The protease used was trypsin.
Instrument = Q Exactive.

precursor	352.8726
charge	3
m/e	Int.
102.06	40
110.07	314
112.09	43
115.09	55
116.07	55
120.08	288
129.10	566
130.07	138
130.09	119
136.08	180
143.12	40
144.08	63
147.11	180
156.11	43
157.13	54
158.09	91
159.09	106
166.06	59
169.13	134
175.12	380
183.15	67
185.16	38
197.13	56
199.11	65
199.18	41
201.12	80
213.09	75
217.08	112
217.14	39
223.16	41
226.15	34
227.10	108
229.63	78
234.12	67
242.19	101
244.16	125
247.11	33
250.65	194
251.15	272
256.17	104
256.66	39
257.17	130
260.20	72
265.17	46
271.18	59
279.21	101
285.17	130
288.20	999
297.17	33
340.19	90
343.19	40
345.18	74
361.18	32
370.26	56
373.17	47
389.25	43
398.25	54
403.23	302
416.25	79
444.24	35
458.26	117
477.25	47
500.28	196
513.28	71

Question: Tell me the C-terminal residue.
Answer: Arginine [R].

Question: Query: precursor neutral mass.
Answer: With 1.00728 as the proton mass, (m/z − 1.00728) × 3 = 1055.596 Da.

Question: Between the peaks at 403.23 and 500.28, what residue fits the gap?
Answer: The gap comes to 97.05. The residue that fits is proline (P), residue mass 97.05.

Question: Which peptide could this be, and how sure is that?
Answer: LKTDVPDLR - confident, 99%

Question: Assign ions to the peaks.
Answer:
288.20: y2
175.12: y1
403.23: y3
500.28: y4
250.65: y4(2+)
458.26: b4
242.19: b2
158.09: y1-NH3
229.63: b4(2+)
345.18: int(KTD)
271.18: y2-NH3
112.09: imm. R-NH3

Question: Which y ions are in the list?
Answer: y1, y2, y3 and y4.

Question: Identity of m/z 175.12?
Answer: m/z 175.12 is y1: the last residue (R), charge 1+.

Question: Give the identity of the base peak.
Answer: The ion at m/z 288.20 is y2, corresponding to the last 2 residues (LR), charge 1+.